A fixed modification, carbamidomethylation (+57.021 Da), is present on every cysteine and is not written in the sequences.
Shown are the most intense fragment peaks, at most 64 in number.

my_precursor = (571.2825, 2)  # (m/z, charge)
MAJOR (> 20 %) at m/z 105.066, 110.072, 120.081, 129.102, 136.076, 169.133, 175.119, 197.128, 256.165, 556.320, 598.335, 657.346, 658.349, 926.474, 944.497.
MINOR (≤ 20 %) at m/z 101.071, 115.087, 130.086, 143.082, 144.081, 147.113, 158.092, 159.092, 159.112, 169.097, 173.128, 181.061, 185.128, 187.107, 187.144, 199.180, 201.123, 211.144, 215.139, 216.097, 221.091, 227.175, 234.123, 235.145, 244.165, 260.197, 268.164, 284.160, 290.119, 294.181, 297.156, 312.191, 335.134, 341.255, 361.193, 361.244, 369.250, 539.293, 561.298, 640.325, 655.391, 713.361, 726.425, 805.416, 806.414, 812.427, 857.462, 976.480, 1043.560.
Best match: SQNVDLFYR - 99%
Molecular formula: C51H76N14O16
Calculated monoisotopic mass: 1140.5564 Da
Precursor error: -5.2 ppm
Intensity explained: 26%
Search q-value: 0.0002
Protein: NADP-dependent malic enzyme (NCU03651, V5IL35)
Neutral mass: 1140.550 Da
Annotation:
101.071	imm(Q)
120.081	imm(F)
136.076	imm(Y)
158.092	y1-NH3
175.119	y1
216.097	b2
598.335	y4
713.361	y5
812.427	y6
926.474	y7

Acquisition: The material is from Neurospora crassa. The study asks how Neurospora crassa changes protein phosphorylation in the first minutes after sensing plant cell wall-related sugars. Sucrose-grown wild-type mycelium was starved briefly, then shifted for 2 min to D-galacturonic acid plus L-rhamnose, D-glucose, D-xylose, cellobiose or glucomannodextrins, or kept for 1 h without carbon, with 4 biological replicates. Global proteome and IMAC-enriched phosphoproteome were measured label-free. The sample: strain: FGSC 2489; genotype: wild type; medium: Vogel's salts, pre-grown on 2% sucrose; treatment: glucomannodextrins; dose: 2 mM; time: 2 minute. Protein cleavage by trypsin. Tandem mass spectra were obtained on Q Exactive.